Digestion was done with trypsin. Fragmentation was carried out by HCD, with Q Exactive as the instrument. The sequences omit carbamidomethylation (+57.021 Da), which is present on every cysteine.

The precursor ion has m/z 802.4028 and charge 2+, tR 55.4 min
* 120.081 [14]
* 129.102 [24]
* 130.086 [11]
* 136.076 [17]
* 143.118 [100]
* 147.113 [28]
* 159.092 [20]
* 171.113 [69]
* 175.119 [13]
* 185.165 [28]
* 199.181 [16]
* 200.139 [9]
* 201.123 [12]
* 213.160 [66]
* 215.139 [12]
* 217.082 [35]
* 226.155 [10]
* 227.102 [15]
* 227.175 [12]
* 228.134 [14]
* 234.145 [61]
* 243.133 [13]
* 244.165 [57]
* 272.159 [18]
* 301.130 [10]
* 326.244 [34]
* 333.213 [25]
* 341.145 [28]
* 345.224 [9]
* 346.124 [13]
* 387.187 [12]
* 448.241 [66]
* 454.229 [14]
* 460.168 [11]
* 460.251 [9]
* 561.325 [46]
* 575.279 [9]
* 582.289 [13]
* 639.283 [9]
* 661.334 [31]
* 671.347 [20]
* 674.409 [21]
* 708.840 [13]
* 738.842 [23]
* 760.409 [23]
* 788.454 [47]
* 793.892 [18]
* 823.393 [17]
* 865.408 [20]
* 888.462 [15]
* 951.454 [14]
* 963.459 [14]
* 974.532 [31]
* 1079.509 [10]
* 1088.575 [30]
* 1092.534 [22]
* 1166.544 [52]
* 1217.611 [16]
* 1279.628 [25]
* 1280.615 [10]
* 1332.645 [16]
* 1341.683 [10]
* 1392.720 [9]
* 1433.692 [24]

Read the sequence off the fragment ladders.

A precursor at m/z 802.4028 with charge 2+ means a neutral mass of 1602.791 Da.

y-ion ladder, read starting at the C-terminus, from H2O plus a proton (19.018):
y1 147.113: +128.095 = K
y2 234.145: +87.032 = S
y3 333.213: +99.068 = V
y4 448.241: +115.028 = D
y5 561.325: +113.084 = L/I
y6 674.409: +113.084 = L/I
y7 788.454: +114.045 = N
y8 974.532: +186.078 = W
y9 1088.575: +114.043 = N
y10 1217.611: +129.036 = E
y11 1332.645: +115.034 = D
y12 1433.692: +101.047 = T
From the end of the y ladder to the whole peptide (MH+): 170.11 = a gap, perhaps A + V, or G + L/I

b-ion ladder, read starting at the N-terminus, from a single proton (1.007):
b2 171.113: +170.106 = a gap, perhaps A + V, or G + L/I
b3 272.159: +101.046 = T
b4 387.187: +115.028 = D

These steps get as far as [170.106]TDENWNLLDVSK, leaving the gaps open. Any L could be I.

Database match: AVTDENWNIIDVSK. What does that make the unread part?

170.106 = AV (calculated 170.106)
Calculated mass 1602.789 Da; observed 1602.791 Da.

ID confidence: 99%
Identified fragments: 129.102 = y_1-H2O, 130.086 = y_1-NH3, 143.118 = a_2, 147.113 = y_1, 159.092 = W immonium, 171.113 = b_2, 199.181 = internal II-CO, 200.139 = internal NI-CO, 201.123 = internal VT, 217.082 = internal TD, 227.175 = internal II, 228.134 = internal NI, 234.145 = y_2, 244.165 = a_3, 272.159 = b_3, 301.130 = internal NW, 333.213 = y_3, 346.124 = internal TDE, 387.187 = b_4, 448.241 = y_4, 460.168 = internal TDEN, 561.325 = y_5, 674.409 = y_6, 708.840 = y_12-NH3++, 788.454 = y_7, 793.892 = p-NH3++, 974.532 = y_8, 1088.575 = y_9, 1217.611 = y_10, 1332.645 = y_11, 1433.692 = y_12